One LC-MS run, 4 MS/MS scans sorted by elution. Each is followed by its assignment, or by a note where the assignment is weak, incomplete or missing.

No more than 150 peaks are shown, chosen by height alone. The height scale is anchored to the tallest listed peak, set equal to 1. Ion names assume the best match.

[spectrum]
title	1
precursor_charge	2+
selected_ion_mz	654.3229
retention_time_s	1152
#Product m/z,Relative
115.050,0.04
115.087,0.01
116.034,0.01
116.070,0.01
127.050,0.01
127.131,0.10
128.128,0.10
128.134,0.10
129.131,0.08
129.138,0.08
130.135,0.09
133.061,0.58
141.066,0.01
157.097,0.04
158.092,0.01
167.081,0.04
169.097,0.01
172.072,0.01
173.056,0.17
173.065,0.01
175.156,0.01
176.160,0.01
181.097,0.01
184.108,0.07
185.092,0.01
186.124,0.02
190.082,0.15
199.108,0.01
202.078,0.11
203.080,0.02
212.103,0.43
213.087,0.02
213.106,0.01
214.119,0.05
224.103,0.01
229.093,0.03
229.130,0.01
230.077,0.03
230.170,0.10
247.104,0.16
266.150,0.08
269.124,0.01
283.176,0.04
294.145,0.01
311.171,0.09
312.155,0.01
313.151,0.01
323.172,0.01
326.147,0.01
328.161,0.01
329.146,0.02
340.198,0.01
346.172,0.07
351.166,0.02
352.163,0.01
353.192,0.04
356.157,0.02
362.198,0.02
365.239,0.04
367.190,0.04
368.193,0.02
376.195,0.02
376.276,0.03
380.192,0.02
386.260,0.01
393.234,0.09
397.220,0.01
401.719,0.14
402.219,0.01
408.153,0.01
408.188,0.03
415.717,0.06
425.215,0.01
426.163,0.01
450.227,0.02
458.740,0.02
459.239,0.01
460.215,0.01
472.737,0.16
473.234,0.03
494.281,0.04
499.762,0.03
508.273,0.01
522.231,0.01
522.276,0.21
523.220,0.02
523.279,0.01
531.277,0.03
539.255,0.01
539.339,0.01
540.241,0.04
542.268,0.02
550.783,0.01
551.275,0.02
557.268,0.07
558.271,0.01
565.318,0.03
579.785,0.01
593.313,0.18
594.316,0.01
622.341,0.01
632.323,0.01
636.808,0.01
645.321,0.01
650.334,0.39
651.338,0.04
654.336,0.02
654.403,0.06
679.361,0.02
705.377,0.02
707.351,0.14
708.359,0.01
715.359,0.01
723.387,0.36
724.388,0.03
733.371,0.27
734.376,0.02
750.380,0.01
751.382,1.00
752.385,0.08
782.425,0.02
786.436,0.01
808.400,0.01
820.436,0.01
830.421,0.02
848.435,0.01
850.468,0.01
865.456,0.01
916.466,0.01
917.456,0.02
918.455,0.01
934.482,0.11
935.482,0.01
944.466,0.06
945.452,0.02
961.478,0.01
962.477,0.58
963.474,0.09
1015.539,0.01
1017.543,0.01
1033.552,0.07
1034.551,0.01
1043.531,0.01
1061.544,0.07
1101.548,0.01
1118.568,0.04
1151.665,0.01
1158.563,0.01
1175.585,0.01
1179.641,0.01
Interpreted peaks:
- y1 +N, 133.06
- y2 +G, 190.08
- y3 +G, 247.10
- y4 +V, 346.17
- y5 +N, 460.22
- y6 +P, 557.27
- b1 +(tmt)-Y, 393.23
- b2 +E, 522.28
- b3 +A, 593.31
- b4 +G, 650.33
- b5 +T, 751.38
- b6 +P, 848.44
- b7 +N, 962.48
- b8 +V, 1061.54
- b9 +G, 1118.57
- b10 +G, 1175.59
- y1-H2O, 115.05
- y1-NH3, 116.03
- y2-H2O, 172.07
- y2-NH3, 173.06
- y3-H2O, 229.09
- y3-NH3, 230.08
- y4-H2O, 328.16
- y4-NH3, 329.15
- y6-NH3, 540.24
- b4-H2O, 632.32
- b5-H2O, 733.37
- b6-H2O, 830.42
- b7-H2O, 944.47
- b7-NH3, 945.45
- b8-H2O, 1043.53
- b9-NH3, 1101.55
- b10-NH3, 1158.56
- a1, 365.24
- a2, 494.28
- a3, 565.32
- a4, 622.34
- a5, 723.39
- a6, 820.44
- a7, 934.48
- a8, 1033.55
- precursor-H2O++, 645.32
- internal-VG, 157.10
- internal-TP-H2O, 181.10
- internal-PN-CO, 184.11
- internal-NV-CO, 186.12
- internal-TP, 199.11
- internal-PN, 212.10
- internal-NV, 214.12
- internal-PNV, 311.17
- internal-TPN, 313.15
- internal-PNVG, 368.19
- internal-PNVGG, 425.22
- intact tag, 230.17
- tag reporter, 127.13
- tag reporter, 128.13
- tag reporter, 128.13
- tag reporter, 129.13
- tag reporter, 129.14
- tag reporter, 130.14
- internal-PN isotope, 213.11
- b2 isotope, 523.28
- y6 isotope, 558.27
- b3 isotope, 594.32
- b4 isotope, 651.34
- a5 isotope, 724.39
- b5-H2O isotope, 734.38
- b5 isotope, 752.39
- a7 isotope, 935.48
- b7 isotope, 963.47
- a8 isotope, 1034.55
Hits: {"(tmt)-YEAGTPNVGGN": "99%"}
Mods: a TMT 6/10/11-plex tag on the N-terminus
Theoretical neutral mass: 1306.6356 Da
Mass error: -3.4 ppm
Order not shown by the fragments: none

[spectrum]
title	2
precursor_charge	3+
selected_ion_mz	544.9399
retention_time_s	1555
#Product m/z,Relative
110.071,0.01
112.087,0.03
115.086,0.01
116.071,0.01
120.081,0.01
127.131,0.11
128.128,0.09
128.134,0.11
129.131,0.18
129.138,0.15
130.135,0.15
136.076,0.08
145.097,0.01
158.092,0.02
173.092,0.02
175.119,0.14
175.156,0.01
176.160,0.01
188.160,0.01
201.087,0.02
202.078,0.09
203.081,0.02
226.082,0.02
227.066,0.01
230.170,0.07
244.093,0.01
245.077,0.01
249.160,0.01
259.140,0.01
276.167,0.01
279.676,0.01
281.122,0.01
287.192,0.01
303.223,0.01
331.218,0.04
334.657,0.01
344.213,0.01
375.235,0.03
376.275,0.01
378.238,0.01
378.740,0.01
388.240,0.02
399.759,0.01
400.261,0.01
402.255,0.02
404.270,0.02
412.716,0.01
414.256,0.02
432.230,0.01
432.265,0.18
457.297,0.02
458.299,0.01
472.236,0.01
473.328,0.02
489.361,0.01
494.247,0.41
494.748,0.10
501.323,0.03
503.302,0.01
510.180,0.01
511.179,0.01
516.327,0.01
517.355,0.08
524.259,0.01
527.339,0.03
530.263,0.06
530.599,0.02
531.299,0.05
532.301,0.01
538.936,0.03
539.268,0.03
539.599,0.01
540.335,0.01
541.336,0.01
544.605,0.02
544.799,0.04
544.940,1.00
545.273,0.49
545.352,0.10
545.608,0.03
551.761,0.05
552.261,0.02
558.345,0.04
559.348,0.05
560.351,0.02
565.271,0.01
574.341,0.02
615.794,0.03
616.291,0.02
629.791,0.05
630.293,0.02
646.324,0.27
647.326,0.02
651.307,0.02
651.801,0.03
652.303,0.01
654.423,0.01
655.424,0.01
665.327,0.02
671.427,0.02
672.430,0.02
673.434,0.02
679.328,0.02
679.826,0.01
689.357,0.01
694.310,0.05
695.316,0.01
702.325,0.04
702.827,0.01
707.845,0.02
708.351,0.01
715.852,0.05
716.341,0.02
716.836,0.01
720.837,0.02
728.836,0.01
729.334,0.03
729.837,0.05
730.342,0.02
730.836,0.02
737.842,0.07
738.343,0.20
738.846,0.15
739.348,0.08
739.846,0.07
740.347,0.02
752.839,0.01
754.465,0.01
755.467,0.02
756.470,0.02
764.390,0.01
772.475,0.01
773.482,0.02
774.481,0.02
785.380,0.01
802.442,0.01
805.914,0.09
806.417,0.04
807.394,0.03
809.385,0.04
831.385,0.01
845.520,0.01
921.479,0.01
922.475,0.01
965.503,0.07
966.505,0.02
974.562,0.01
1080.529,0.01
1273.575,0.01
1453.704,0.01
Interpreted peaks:
- y1 +R, 175.12
- y2 +T, 276.17
- y3 +V, 375.24
- y7++, 412.72
- y8++ +Y, 494.25
- y9++ +D, 551.76
- y11++ +AE, 651.80
- b1 +(tmt)-T, 331.22
- b2 +A, 402.26
- b3 +E, 531.30
- b4 +D, 646.32
- b5 +Y, 809.39
- b6 +L, 922.48
- y1-NH3, 158.09
- y2-NH3, 259.14
- y6-NH3, 694.31
- y7-NH3, 807.39
- a1, 303.22
- a3, 503.30
- precursor-H2O+++, 538.94
- precursor+++, 544.94
- Imm-R-NH3, 112.09
- Imm-Y, 136.08
- intact tag, 230.17
- tag reporter, 127.13
- tag reporter, 128.13
- tag reporter, 128.13
- tag reporter, 129.13
- tag reporter, 129.14
- tag reporter, 130.14
- y8++ isotope, 494.75
- b3 isotope, 532.30
- precursor-H2O+++ isotope, 539.27
- precursor-H2O+++ 2nd isotope, 539.60
- precursor+++ isotope, 545.27
- precursor+++ 2nd isotope, 545.61
- y9++ isotope, 552.26
- b4 isotope, 647.33
- y11++ isotope, 652.30
- y6-NH3 isotope, 695.32
Hits: {"(tmt)-TAEDYLGQEVTR plus a sodium ion in place of a proton (+21.982 Da), site not determined": "90%"}

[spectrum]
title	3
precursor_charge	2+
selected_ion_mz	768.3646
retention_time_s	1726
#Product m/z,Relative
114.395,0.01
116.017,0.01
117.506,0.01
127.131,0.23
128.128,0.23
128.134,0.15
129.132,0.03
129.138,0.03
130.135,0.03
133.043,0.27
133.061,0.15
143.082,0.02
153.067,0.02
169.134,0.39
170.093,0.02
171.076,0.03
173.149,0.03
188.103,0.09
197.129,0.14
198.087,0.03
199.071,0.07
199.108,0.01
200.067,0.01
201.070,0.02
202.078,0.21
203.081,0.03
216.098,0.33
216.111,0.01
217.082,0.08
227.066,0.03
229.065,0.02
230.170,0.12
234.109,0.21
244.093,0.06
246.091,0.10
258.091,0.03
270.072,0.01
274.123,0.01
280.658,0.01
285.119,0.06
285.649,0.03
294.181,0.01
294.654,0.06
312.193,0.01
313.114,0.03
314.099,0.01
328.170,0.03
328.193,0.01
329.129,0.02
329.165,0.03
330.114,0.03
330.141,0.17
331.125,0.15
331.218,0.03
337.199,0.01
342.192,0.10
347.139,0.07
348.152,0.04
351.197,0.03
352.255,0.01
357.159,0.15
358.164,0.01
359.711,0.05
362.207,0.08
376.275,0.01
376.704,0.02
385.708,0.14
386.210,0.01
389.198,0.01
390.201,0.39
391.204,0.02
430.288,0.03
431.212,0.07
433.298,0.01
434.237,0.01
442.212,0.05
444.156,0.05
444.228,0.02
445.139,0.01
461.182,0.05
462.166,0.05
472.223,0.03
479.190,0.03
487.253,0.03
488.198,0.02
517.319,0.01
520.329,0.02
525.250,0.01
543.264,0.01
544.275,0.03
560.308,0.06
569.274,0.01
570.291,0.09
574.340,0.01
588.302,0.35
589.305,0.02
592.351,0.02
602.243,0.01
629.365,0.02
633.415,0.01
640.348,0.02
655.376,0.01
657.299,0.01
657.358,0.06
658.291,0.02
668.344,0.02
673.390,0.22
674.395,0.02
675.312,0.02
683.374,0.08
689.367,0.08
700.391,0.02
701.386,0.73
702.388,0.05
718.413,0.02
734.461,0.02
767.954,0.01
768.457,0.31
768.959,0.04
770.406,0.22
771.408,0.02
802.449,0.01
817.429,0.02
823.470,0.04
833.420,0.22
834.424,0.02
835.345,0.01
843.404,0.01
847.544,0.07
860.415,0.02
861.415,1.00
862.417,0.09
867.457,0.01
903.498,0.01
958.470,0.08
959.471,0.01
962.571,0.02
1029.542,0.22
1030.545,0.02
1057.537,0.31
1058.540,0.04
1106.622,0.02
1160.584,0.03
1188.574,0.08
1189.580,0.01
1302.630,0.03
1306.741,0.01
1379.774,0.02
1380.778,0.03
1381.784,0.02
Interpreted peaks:
- y1 +N, 133.06
- y2 +T, 234.11
- y3 +N, 348.15
- y4 +M, 479.19
- y6 +PV, 675.31
- y7 +C(cam), 835.35
- b1 +(tmt)-C(cam), 390.20
- b2 +P, 487.25
- b3 +T, 588.30
- b4 +I, 701.39
- b5 +C(cam), 861.42
- b6 +P, 958.47
- b7 +V, 1057.54
- b8 +M, 1188.57
- b9 +N, 1302.63
- y2-H2O, 216.10
- y2-NH3, 217.08
- y3-H2O, 330.14
- y3-NH3, 331.13
- y4-H2O, 461.18
- y4-NH3, 462.17
- y6-H2O, 657.30
- y6-NH3, 658.29
- b3-H2O, 570.29
- b4-H2O, 683.37
- b5-H2O, 843.40
- a1, 362.21
- a3, 560.31
- a4, 673.39
- a5, 833.42
- a7, 1029.54
- a8, 1160.58
- internal-PV-CO, 169.13
- internal-PV, 197.13
- internal-PT, 199.11
- internal-MN, 246.09
- internal-C(cam)P, 258.09
- internal-IC(cam), 274.12
- internal-PTI-H2O, 294.18
- internal-PTI, 312.19
- internal-PVM, 328.17
- internal-MNT-H2O, 329.13
- internal-MNT, 347.14
- internal-C(cam)PV, 357.16
- internal-PVMN, 442.21
- internal-PTIC(cam), 472.22
- internal-C(cam)PVM, 488.20
- internal-PTIC(cam)P, 569.27
- internal-PTIC(cam)PV, 668.34
- Imm-C(cam), 133.04
- intact tag, 230.17
- tag reporter, 127.13
- tag reporter, 128.13
- tag reporter, 128.13
- tag reporter, 129.13
- tag reporter, 129.14
- tag reporter, 130.14
- internal-C(cam)PV isotope, 358.16
- b1 isotope, 391.20
- b3 isotope, 589.31
- a4 isotope, 674.40
- b4 isotope, 702.39
- a5 isotope, 834.42
- b5 isotope, 862.42
- b6 isotope, 959.47
- a7 isotope, 1030.55
- b7 isotope, 1058.54
- b8 isotope, 1189.58
Hits: {"(tmt)-C(cam)PTIC(cam)PVMNTN": "99%"}
Mods: a TMT 6/10/11-plex tag on the N-terminus, carbamidomethylation on C1 and carbamidomethylation on C5
Theoretical neutral mass: 1534.7145 Da
Mass error: +0.1 ppm
Order not shown by the fragments: none

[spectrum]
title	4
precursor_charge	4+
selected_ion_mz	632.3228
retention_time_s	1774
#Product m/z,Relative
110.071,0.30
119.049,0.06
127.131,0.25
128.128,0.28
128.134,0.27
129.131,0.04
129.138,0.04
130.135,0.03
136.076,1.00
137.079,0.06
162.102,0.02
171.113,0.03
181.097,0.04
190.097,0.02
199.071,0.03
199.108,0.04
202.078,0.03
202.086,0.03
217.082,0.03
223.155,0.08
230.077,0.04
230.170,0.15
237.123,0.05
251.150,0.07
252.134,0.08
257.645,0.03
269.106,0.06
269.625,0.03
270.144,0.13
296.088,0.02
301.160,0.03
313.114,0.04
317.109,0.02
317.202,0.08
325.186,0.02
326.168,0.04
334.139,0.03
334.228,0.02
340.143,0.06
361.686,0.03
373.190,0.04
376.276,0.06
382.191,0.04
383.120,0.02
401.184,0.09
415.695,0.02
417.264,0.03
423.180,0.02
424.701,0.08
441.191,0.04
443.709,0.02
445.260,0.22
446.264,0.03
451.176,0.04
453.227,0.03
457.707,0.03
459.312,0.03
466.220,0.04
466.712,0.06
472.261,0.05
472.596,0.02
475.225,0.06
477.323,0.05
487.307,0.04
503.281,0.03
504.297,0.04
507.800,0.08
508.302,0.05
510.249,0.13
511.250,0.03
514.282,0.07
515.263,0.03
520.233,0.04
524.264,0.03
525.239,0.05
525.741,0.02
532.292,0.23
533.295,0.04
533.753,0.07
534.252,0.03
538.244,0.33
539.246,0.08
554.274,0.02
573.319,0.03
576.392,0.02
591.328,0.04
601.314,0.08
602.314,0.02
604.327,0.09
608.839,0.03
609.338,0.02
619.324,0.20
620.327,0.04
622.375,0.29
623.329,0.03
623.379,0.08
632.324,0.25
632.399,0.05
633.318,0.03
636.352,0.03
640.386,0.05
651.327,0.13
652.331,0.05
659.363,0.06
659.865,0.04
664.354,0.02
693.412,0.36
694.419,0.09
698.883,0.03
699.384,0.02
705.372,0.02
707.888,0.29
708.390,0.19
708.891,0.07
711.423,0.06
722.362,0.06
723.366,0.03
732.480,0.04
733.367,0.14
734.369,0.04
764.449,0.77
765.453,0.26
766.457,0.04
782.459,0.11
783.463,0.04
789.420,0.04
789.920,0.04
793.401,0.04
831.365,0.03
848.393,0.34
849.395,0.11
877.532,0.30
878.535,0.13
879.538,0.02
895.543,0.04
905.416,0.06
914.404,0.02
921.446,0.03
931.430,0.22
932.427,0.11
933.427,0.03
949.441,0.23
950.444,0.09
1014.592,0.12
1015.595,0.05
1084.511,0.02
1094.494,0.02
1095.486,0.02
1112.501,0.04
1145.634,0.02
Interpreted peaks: none made
Hits: no reliable match

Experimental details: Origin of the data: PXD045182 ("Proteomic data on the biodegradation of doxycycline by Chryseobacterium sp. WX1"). The sample analysed here came from Chryseobacterium sp. P567. Recorded for this sample: strain: WX1; material: cells; time: 24 h; medium: doxycycline degradation medium. Enzyme: trypsin. MS/MS on Orbitrap Exploris 480, fragmentation by HCD.